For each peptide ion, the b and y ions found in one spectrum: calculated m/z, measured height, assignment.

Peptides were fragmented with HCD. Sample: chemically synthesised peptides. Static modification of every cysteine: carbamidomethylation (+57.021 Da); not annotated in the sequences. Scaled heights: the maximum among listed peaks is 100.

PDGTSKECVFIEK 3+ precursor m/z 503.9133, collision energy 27
147.113 16 y1+
213.087 15 b2+
270.108 3 b3+
276.155 10 y2+
358.167 4 b7++
371.156 2 b4+
389.239 5 y3+
438.182 3 b8++
458.188 2 b5+
462.728 2 y7++
487.716 4 b9++
526.776 2 y8++
536.308 11 y4+
561.250 8 b10++
570.292 10 y9++
586.283 3 b6+
617.792 3 b11++
620.816 5 y10++
635.376 8 y5+
649.326 59 y11++
682.314 4 b12++
706.840 100 y12++
795.407 8 y6+
924.450 8 y7+
974.425 3 b9+
1121.493 3 b10+

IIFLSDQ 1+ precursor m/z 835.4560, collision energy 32
147.076 30 y1+
227.175 100 b2+
262.103 24 y2+
349.135 21 y3+
374.244 87 b3+
462.219 14 y4+
487.328 9 b4+
574.360 4 b5+
609.288 11 y5+

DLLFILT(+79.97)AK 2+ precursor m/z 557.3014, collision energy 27
147.113 12 y1+
218.150 6 y2+
229.118 100 b2+
342.202 44 b3+
399.164 7 y3+
443.246 8 y7++
489.271 13 b4+
512.248 15 y4+
602.355 8 b5+
625.332 43 y5+
772.400 86 y6+
885.485 49 y7+

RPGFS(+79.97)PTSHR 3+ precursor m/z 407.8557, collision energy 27
156.593 4 y2++
175.119 27 y1+
200.109 13 y3++
254.161 22 b2+
311.183 20 b3+
312.178 24 y2+
399.210 100 y3+
458.251 16 b4+
500.258 82 y4+
597.310 12 y5+
625.249 2 b5+

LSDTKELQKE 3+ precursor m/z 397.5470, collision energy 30
148.060 28 y1+
201.123 12 b2+
276.155 62 y2+
316.150 3 b3+
387.721 13 y6++
404.214 10 y3+
438.245 59 y7++
495.759 30 y8++
517.298 15 y4+
539.275 100 y9++
646.341 31 y5+
674.336 17 b6+
774.436 20 y6+
875.483 8 y7+

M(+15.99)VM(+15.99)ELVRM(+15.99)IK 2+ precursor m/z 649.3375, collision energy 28
147.113 100 y1+
247.111 80 b2+
260.197 20 y2+
394.146 20 b3+
446.225 40 b7++
519.743 40 b8++
523.189 40 b4+
526.286 80 y8++
563.333 80 y4+
575.820 40 y9++
662.402 40 y5+
775.486 40 y6+
904.528 60 y7+
1051.564 80 y8+
1151.562 40 b9+

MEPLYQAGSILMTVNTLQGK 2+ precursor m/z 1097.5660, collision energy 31
204.134 16 y2+
261.090 47 b2+
332.193 31 y3+
358.143 35 b3+
471.227 12 b4+
546.325 16 y5+
634.291 18 b5+
660.367 59 y6+
759.436 12 y7+
860.484 76 y8+
967.524 51 y18++
991.524 75 y9+
1104.608 100 y10+
1217.692 37 y11+
1304.724 25 y12+
1361.746 90 y13+
1432.783 75 y14+
1560.841 33 y15+

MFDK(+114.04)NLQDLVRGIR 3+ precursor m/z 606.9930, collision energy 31
175.119 4 y1+
279.116 8 b2+
345.224 1 y3+
357.243 10 y6++
394.143 4 b3+
414.756 3 y7++
478.785 9 y8++
535.327 13 y9++
592.349 39 y10++
636.281 2 b4+
713.418 31 y11++
770.931 100 y12++
844.466 46 y13++

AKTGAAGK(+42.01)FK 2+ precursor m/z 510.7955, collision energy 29
147.113 5 y1+
200.139 47 b2+
294.181 4 y2+
301.187 8 b3+
358.208 2 b4+
411.229 2 y8++
429.246 2 b5+
464.287 2 y3+
475.277 19 y9++
500.283 2 b6+
521.308 10 y4+
592.345 12 y5+
663.382 9 y6+
720.404 39 y7+
727.410 2 b8+
821.452 100 y8+
874.478 2 b9+

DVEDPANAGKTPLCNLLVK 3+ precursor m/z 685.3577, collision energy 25
215.103 47 b2+
344.145 12 b3+
459.172 12 b4+
478.784 6 y8++
657.384 6 y12++
798.451 100 y15++
855.964 47 y16++
920.485 94 y17++
956.560 6 y8+

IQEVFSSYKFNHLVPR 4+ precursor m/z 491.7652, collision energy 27
175.119 4 y1+
242.150 31 b2+
272.172 16 y2+
311.195 6 y5++
371.193 6 b3+
371.240 27 y3+
420.900 4 y10+++
441.751 6 y7++
449.910 14 y11+++
470.261 4 b4+
484.324 24 y4+
494.245 4 b12+++
498.933 49 y12+++
505.798 12 y8++
531.956 29 y13+++
574.970 78 y14+++
587.330 18 y9++
617.656 33 y15+++
621.383 4 y5+
630.846 35 y10++
674.362 92 y11++
735.426 6 y6+
740.865 4 b12++
747.896 100 y12++
797.430 22 y13++
882.494 6 y7+

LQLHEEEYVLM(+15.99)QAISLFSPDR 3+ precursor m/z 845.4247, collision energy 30
175.119 23 y1+
242.150 10 b2+
387.199 20 y3+
474.231 40 y4+
492.293 4 b4+
521.746 14 b8++
567.301 2 y10++
571.280 15 b9++
621.299 54 y5+
627.822 13 b10++
701.340 13 b11++
734.383 34 y6+
750.378 10 b6+
765.369 7 b12++
800.887 24 b13++
821.415 100 y7+
879.421 24 b7+
934.499 75 y8+
1005.536 37 y9+
1042.484 45 b8+
1133.595 27 y10+
1141.552 59 b9+
1254.636 29 b10+
1280.630 9 y11+
1393.714 3 y12+
1401.672 7 b11+

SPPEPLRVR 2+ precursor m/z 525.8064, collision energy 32
175.119 59 y1+
185.092 51 b2+
274.187 4 y2+
282.145 9 b3+
320.716 39 y5++
411.187 11 b4+
433.764 53 y7++
482.290 100 y8++
508.240 10 b5+
640.425 39 y5+
769.468 12 y6+
777.425 7 b7+
866.521 93 y7+
876.494 12 b8+